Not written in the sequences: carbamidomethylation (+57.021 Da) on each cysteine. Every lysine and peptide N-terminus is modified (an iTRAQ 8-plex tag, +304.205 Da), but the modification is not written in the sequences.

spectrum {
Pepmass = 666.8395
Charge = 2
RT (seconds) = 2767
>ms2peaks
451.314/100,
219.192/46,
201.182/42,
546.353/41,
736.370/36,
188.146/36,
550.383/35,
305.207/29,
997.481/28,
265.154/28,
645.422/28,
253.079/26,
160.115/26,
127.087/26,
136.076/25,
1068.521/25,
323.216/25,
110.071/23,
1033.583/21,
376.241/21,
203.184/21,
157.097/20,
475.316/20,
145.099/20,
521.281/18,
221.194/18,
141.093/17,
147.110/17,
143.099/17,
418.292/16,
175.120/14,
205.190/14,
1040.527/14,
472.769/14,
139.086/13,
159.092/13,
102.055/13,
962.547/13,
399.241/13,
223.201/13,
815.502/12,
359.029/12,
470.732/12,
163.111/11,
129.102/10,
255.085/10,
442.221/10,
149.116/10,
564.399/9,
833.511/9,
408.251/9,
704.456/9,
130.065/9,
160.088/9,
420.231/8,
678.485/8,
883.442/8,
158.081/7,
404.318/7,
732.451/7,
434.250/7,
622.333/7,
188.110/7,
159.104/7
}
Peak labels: 265.15: y2, 521.28: b2, 622.33: b3, 736.37: b4, 883.44: b5, 997.48: b7, 1040.53: a8, 1068.52: b8
Leading candidate: TDTNFGGAFV (prob. 80%)
Observed mass: 1331.664 Da

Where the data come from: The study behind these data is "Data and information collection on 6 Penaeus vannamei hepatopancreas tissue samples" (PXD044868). Sample: Penaeus vannamei. Sample details: material: hepatopancreas; treatment: white spot syndrome virus infection; time: 12 h post infection. Digestion of the proteins employed trypsin. Acquisition instrument: Q Exactive HF.